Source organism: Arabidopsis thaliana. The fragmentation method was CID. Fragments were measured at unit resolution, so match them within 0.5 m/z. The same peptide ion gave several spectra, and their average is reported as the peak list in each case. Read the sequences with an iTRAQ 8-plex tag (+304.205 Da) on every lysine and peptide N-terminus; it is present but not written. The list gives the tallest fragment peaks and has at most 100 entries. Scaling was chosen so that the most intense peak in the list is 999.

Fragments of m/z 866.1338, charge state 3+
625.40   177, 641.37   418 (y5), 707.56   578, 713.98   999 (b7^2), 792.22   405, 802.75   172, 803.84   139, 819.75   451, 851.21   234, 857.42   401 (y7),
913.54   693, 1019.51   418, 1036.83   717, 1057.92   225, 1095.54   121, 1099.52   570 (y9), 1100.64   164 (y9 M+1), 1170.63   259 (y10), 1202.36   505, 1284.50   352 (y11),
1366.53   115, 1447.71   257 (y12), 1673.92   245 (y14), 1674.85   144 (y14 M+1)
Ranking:
1. KADLLYNAIEESN(deam)GFFR (very strong)
Modifications: deamidation on N13 | Formula: C104[13C]14H182N28[15N]2O35 | Bond coverage: 7 of 16 | Species: Arabidopsis thaliana | Residues whose order the peaks leave open: K1-D3, I9-E10, E11-S12, N13-R17